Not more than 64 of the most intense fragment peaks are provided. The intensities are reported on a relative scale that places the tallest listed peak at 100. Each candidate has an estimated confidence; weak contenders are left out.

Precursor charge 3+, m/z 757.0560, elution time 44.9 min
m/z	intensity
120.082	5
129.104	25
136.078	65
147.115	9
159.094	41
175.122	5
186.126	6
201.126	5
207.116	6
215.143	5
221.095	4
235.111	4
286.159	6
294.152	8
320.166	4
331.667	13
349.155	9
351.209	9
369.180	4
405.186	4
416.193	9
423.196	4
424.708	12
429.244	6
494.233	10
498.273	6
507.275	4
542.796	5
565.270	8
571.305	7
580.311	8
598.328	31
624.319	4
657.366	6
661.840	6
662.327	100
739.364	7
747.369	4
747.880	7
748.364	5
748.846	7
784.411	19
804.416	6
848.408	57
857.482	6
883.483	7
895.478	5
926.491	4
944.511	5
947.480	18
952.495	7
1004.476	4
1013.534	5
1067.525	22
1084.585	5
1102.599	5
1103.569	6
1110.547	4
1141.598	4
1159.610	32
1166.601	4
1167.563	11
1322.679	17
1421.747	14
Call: KIATQDVTSSAGYVWPAAEM[+15.9949]K - confident
Precursor mass error: +16.1 ppm; Backbone bonds with an ion: 13 of 20; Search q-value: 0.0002; Neutral mass: 2268.146 Da; Order not shown by the fragments: K1-D6, V7-T8, S10-A11
Fragment assignments: 662.327 -> y6; 136.078 -> immonium Y; 848.408 -> y7; 159.094 -> immonium W; 1159.610 -> b12; 598.328 -> y6-64; 129.104 -> y1-18; 784.411 -> y7-64; 947.480 -> y8; 1322.679 -> b13; 1421.747 -> b14; 331.667 -> y6^2; 424.708 -> y7^2; 1167.563 -> y10; 494.233 -> y4; 416.193 -> y7-17^2; 147.115 -> y1; 294.152 -> y2; 565.270 -> y5; 580.311 -> b12^2; 883.483 -> y8-64; 571.305 -> b12-18^2; 748.846 -> y14-17^2; 657.366 -> b6; 1103.569 -> y10-64; 857.482 -> b8; 804.416 -> b15^2; 661.840 -> b13^2; 286.159 -> internal-VW; 429.244 -> b8^2; 748.364 -> y14-18^2; 1084.585 -> b11-18; 1013.534 -> b10-18; 542.796 -> b11-18^2; 944.511 -> b9; 201.126 -> internal-VT; 423.196 -> y3; 1110.547 -> y9; 507.275 -> b10-18^2; 1141.598 -> b12-18; 320.166 -> internal-GYV; 405.186 -> y3-18; 221.095 -> internal-GY; 369.180 -> internal-PAAE

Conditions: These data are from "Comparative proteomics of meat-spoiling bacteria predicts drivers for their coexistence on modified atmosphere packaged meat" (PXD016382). Sample conditions: material: bacterial cells; medium: meat simulation medium; time: exponential growth phase. Proteins were subjected to digestion with trypsin. The mass spectrometer used was Q Exactive HF-X, with HCD as the fragmentation method.